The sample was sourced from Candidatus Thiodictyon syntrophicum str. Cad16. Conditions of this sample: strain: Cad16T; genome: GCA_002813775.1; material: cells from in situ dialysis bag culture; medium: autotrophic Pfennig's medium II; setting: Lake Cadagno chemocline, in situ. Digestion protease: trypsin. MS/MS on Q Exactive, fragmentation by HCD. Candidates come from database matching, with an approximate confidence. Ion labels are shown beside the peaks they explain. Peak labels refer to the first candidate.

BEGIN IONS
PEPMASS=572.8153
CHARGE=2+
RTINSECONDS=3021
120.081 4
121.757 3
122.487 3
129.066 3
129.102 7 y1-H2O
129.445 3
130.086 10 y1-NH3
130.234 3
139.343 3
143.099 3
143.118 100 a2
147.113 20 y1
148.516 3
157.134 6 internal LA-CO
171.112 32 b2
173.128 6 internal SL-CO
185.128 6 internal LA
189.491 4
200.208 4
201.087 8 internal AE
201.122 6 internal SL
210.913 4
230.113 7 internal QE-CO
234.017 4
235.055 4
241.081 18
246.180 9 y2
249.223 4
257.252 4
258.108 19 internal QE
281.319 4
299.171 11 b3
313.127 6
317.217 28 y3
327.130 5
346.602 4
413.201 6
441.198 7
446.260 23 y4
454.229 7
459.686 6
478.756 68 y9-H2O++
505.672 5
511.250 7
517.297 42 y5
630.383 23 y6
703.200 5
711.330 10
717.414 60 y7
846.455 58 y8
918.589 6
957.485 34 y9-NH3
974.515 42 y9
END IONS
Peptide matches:
  GIQESLAEAVK 0.99
Molecular formula: C49H85N13O18
Monoisotopic mass: 1143.6136 Da
Mass error: +2.2 ppm
Explained intensity: 80%
Bonds covered: 9 of 10
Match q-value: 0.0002
Protein match: Iron-sulfur cluster carrier protein (THSYN_05800, A0A2K8U545)
Location: 53-63
Taxon: Candidatus Thiodictyon
Residues whose order the peaks leave open: G1-I2